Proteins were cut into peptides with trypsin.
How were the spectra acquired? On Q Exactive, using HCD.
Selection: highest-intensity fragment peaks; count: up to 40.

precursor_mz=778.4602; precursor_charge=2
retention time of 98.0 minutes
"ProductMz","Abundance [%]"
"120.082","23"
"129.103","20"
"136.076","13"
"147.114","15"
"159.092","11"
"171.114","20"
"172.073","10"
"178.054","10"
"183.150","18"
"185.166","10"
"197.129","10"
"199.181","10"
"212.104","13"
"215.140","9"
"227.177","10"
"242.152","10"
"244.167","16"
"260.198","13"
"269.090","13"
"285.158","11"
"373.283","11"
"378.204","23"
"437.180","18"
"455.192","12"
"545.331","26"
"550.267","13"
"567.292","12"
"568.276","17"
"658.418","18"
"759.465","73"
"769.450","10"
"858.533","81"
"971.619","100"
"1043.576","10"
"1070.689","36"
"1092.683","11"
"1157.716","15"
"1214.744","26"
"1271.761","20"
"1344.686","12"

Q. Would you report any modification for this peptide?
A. None.

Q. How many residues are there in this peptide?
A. 16 residues.

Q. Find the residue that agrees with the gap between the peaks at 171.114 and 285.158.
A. The gap comes to 114.044. The residue that fits is asparagine (N), residue mass 114.043.

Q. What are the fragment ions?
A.
147.114: y1
260.198: y2
373.283: y3
545.331: y5
658.418: y6
759.465: y7
858.533: y8
971.619: y9
1070.689: y10
1157.716: y11
1214.744: y12
1271.761: y13
171.114: b2
285.158: b3
129.103: y1-H2O
567.292: b7-H2O
568.276: b7-NH3
769.450: prec-H2O++
172.073: internal-GN
197.129: internal-TI-H2O
199.181: internal-LL-CO
215.140: internal-TI
227.177: internal-LL

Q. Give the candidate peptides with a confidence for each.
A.
1. IGNGGSVLVTIGDLLK, 0.99

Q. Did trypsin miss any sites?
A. None.

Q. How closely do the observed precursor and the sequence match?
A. The calculated m/z comes out at 778.4563, for an error of +5.0 ppm.

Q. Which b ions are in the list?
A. b2 and b3.

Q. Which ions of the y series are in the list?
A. y1, y2, y3, y5, y6, y7, y8, y9, y10, y11, y12 and y13.